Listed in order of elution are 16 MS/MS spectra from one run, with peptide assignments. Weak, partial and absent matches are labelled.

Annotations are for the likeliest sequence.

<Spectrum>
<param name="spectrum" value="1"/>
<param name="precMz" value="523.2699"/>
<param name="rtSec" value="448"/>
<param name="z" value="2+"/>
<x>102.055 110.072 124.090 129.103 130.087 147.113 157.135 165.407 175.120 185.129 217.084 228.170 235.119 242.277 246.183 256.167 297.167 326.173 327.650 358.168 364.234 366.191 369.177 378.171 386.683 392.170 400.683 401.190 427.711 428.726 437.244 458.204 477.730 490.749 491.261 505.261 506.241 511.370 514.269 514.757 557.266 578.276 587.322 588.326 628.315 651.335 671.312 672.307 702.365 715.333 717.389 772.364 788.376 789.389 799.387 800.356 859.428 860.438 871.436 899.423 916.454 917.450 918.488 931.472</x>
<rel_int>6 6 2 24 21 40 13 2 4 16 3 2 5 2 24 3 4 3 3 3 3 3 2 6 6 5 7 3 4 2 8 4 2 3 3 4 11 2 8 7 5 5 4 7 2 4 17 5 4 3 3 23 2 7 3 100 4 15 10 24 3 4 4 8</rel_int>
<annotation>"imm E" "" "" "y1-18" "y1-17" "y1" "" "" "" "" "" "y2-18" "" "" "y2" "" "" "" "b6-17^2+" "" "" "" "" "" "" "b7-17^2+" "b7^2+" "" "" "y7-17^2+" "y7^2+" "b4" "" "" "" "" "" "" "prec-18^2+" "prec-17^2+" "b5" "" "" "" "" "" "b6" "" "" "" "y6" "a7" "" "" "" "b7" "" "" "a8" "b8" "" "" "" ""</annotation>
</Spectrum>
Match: GDREVNEVK
Assignment confidence: strong, 95%
Bond coverage: 7 of 8
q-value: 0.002
Neutral mass: 1044.525 Da
Order taken from the database: G1-D2

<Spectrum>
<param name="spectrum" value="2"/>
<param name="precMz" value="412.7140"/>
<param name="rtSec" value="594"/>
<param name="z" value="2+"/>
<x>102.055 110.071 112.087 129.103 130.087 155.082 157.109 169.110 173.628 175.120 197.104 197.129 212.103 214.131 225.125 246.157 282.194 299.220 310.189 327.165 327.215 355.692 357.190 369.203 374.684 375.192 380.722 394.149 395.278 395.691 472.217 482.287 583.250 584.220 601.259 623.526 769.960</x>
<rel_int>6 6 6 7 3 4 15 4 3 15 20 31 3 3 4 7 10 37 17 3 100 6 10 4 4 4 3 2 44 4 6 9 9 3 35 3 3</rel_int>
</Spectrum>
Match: not identified
Neutral mass: 823.413 Da

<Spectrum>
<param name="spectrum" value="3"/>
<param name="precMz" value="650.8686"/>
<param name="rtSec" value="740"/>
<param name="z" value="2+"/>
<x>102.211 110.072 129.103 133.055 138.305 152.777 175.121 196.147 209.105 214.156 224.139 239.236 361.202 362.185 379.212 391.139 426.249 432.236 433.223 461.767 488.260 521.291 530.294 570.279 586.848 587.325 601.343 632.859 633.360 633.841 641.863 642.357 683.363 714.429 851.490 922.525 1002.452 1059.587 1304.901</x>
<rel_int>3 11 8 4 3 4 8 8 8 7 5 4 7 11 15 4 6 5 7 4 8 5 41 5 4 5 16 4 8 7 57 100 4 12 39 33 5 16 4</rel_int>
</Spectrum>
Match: not identified
Neutral mass: 1299.723 Da

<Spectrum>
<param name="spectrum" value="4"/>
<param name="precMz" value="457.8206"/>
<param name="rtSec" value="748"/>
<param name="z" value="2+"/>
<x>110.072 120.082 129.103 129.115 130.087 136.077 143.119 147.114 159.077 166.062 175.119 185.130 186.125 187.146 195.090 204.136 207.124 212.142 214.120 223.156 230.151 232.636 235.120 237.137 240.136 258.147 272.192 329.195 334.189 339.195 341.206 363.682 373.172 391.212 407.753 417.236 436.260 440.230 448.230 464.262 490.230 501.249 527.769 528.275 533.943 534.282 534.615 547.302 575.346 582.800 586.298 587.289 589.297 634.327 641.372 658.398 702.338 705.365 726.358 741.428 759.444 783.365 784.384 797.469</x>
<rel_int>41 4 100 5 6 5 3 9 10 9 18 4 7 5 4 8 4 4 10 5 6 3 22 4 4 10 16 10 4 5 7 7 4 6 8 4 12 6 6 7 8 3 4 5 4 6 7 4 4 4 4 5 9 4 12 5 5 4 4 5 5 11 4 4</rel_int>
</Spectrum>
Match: unknown
Neutral mass: 913.627 Da

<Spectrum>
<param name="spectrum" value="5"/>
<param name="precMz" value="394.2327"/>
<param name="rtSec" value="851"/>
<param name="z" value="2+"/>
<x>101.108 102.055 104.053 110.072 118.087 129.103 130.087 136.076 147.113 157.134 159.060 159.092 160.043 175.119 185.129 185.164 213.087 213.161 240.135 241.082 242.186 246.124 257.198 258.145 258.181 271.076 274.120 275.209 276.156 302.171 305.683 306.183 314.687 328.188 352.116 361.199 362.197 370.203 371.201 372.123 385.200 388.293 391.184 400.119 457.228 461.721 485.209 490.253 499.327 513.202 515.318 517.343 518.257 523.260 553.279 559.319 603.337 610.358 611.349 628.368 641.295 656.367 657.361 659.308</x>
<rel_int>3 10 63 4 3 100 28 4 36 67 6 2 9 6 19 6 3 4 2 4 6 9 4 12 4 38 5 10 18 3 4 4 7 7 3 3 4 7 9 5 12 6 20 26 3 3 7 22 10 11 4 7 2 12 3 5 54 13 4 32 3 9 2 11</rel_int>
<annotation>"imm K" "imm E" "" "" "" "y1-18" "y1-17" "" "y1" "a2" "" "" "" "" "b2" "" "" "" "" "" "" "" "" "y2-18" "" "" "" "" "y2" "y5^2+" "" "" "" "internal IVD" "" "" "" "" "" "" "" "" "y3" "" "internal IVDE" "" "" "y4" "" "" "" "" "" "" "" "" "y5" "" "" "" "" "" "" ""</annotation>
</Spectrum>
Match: AIIVDEK
Assignment confidence: strong, 90%
Bond coverage: 5 of 6
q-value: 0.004
Neutral mass: 786.451 Da
Order taken from the database: A1-I2

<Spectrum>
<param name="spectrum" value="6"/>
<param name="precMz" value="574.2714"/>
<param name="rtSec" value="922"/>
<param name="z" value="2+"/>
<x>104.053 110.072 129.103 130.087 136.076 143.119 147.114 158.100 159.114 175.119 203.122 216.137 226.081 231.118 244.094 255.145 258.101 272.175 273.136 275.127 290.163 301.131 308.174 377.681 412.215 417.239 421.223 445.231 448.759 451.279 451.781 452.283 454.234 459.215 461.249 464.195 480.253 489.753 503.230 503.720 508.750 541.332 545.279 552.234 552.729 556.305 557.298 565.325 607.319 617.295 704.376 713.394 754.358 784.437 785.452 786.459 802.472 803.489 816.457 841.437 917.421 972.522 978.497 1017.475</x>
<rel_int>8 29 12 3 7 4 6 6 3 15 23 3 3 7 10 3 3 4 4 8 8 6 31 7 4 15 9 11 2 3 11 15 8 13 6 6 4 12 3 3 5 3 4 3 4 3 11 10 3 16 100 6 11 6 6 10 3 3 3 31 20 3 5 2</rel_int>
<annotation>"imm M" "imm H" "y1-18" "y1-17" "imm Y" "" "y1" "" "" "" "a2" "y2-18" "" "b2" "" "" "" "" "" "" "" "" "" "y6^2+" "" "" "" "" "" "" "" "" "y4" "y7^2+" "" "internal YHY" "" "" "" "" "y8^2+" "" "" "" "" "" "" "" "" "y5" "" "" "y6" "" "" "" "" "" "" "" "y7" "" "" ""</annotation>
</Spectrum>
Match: MVYHYYGSK
Assignment confidence: strong, 90%
Bond coverage: 6 of 8
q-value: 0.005
Neutral mass: 1146.528 Da
Order taken from the database: Y6-S8

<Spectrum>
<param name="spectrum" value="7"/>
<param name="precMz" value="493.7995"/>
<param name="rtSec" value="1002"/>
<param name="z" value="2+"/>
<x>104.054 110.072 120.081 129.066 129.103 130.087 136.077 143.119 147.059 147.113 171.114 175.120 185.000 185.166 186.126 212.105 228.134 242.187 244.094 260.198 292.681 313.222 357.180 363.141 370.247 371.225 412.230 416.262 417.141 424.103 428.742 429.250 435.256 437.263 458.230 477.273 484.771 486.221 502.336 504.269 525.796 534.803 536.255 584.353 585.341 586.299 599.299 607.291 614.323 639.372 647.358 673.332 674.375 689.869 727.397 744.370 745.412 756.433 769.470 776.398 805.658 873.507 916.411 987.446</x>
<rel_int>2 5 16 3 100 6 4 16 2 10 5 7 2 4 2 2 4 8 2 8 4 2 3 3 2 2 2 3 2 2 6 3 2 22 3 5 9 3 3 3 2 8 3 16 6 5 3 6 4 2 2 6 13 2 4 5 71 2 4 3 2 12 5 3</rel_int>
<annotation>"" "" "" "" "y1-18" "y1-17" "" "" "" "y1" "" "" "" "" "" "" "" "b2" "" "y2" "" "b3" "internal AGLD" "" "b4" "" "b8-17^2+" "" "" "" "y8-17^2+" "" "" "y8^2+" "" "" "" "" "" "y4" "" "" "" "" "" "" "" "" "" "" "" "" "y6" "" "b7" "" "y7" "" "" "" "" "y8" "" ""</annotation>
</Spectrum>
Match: IKAGLDELK
Assignment confidence: strong, 95%
Bond coverage: 7 of 8
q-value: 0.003
Neutral mass: 985.584 Da
Order taken from the database: D6-E7

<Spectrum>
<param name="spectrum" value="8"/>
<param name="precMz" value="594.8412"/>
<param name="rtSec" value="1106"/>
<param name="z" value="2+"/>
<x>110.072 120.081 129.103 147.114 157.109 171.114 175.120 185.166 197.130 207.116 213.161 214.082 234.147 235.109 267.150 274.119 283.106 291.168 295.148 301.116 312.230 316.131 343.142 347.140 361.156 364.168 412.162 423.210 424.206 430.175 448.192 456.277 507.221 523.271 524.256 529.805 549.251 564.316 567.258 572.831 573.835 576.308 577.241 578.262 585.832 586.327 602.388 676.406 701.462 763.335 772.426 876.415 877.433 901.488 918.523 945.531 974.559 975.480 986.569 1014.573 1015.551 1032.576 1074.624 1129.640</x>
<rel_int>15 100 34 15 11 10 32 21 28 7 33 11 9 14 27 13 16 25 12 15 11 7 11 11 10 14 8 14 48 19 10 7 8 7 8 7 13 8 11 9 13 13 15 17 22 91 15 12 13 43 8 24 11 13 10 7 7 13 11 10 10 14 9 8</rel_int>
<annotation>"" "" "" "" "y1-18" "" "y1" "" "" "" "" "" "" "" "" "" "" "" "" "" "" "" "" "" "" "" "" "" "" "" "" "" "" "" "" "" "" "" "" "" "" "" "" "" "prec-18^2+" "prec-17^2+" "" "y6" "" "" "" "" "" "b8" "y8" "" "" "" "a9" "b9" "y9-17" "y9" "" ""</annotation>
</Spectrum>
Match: RNLELTSSLR
Assignment confidence: moderate, 80%
Neutral mass: 1187.668 Da

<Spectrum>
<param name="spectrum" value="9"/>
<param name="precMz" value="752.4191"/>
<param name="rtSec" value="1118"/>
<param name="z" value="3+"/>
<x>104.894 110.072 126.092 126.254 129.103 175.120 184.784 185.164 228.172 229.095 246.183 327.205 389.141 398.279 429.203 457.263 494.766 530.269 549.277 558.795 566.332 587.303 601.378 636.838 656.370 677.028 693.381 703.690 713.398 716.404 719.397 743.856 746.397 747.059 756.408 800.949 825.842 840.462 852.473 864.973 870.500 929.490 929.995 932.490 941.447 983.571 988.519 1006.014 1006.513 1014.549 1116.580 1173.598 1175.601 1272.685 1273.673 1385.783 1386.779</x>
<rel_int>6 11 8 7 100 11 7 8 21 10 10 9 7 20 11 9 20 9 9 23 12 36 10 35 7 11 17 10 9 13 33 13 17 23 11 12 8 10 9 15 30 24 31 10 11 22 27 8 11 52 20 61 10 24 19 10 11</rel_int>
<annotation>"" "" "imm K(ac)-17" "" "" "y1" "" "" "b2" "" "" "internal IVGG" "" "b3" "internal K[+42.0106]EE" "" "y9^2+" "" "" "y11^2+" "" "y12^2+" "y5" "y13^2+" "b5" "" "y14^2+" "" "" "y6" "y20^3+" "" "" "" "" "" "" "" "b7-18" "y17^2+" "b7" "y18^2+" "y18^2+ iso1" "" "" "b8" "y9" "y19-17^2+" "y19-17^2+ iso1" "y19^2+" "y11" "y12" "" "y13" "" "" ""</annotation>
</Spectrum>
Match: VKK[+42.0106]EETIIVGGAGSQDKINAR
Assignment confidence: very strong, 98%
Bond coverage: 13 of 20
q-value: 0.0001
Neutral mass: 2254.235 Da
Order taken from the database: T6-I7, G11-A12, G13-Q15, K17-A20

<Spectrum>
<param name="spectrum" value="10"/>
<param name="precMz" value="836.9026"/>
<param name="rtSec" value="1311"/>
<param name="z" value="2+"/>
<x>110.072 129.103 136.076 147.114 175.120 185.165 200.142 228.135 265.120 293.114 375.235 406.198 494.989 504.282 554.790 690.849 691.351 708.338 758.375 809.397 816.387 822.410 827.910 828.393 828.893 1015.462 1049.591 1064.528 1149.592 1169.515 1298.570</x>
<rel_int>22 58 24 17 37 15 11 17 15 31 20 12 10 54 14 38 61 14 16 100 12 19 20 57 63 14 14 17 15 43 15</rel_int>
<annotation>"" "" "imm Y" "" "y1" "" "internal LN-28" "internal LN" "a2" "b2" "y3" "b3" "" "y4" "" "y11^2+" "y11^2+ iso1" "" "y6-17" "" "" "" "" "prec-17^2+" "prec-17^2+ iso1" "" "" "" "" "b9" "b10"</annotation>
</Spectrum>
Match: YELNNTYRDELSR
Assignment confidence: strong, 85%
Bond coverage: 5 of 12
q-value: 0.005
Neutral mass: 1671.791 Da
Order taken from the database: Y1-E2, N4-D9, L11-S12

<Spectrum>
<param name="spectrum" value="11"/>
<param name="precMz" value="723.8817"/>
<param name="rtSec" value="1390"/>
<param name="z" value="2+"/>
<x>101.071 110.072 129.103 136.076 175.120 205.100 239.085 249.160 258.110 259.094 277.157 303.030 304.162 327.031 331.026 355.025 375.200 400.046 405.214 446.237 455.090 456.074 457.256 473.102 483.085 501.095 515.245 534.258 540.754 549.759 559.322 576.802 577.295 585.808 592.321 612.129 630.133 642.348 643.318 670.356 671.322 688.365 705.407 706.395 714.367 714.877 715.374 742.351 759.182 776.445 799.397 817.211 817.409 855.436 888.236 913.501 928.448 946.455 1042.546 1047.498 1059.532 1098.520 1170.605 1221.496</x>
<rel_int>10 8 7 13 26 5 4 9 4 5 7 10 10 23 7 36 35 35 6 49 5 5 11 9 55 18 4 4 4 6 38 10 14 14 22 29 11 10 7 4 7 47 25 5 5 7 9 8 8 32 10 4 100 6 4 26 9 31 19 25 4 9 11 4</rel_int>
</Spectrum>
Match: unassigned
Neutral mass: 1445.749 Da

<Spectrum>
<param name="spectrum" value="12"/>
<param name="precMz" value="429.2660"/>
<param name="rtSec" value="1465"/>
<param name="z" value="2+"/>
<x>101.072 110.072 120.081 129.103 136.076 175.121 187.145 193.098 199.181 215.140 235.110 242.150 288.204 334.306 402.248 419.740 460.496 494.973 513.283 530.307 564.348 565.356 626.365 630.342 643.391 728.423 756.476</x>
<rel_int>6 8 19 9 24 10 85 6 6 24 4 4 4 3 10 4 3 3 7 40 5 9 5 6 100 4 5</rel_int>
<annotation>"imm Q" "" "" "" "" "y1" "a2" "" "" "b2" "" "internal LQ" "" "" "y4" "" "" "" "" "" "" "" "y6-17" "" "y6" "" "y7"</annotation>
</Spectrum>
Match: TLQLVAGR
Assignment confidence: weak, 60%
Other possibilities: TLLQVAGR (very weak, 10%)
Two adjacent residues could be the other way round.
Neutral mass: 856.517 Da

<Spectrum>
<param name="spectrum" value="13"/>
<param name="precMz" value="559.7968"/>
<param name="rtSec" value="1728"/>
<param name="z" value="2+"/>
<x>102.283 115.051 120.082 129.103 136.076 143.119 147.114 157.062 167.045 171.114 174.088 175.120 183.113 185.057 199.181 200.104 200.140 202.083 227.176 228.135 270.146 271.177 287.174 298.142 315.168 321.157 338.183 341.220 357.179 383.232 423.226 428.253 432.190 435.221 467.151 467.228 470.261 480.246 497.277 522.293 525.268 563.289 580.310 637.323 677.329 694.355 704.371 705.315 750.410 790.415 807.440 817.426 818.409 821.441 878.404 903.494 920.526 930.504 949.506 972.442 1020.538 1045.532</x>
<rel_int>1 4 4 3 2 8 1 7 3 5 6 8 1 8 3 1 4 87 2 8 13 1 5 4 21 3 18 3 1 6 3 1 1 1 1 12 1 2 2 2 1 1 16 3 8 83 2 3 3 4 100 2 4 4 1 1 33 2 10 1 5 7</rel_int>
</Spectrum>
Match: none found
Neutral mass: 1117.579 Da

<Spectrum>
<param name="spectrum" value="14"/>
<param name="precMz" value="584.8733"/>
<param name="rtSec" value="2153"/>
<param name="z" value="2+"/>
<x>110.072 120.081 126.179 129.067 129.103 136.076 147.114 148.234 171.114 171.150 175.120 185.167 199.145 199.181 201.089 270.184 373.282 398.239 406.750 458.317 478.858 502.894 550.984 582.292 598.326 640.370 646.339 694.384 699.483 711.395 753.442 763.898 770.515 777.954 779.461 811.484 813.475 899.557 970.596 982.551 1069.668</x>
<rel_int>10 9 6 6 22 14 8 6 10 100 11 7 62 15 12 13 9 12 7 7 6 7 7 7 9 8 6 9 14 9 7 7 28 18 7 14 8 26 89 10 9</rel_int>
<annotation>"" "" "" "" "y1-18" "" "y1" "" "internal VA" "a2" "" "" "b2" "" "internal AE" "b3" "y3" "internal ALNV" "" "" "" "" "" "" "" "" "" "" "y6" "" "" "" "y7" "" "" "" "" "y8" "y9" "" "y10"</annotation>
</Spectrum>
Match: VVAEALNVLLK
Assignment confidence: very strong, 98%
Bond coverage: 7 of 10
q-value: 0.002
Neutral mass: 1167.732 Da
Order taken from the database: L6-V8

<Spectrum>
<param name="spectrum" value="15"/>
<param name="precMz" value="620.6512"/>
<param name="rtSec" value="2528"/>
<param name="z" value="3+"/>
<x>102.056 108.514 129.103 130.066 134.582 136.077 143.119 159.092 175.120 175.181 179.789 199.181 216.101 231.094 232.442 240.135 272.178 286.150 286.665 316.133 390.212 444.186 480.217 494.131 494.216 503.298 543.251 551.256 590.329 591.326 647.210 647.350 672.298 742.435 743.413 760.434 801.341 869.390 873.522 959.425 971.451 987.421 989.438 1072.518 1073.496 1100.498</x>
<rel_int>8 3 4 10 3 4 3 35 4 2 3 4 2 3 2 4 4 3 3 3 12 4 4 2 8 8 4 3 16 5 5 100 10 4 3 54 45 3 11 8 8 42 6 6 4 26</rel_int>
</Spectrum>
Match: unassigned
Neutral mass: 1858.932 Da

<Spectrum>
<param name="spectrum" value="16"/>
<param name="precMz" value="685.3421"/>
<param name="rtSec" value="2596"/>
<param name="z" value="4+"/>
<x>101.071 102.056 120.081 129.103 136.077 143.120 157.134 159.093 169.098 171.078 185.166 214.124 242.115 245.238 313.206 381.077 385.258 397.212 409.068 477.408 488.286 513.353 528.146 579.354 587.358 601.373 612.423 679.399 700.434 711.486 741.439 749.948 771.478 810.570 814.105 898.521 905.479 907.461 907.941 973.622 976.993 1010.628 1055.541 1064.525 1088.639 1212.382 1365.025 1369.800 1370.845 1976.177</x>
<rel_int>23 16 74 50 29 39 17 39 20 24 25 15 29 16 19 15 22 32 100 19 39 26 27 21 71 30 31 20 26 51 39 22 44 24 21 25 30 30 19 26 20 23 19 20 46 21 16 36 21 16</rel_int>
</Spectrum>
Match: not identified
Neutral mass: 2737.339 Da

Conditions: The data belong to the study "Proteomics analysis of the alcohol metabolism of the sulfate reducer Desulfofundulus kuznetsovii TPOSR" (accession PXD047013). Organism(s): Desulfofundulus sp. TPOSR. Cell pellets sonicated in Tris-HCl, reduced (DTT), denatured (urea), alkylated (acrylamide), protein aggregation capture on magnetic beads, trypsin digestion, C8 cleanup; nanoLC C18 50 min gradient, Orbitrap Exploris 480 MS/MS, label-free quantification. Sample conditions: strain: TPOSR (DSM 110707); genome: GCF_011393055.1; material: cells; treatment: lactate (20 mM) as electron donor; time: mid-exponential phase. The digestion used trypsin. Fragmentation: HCD; instrument: Orbitrap Exploris 480.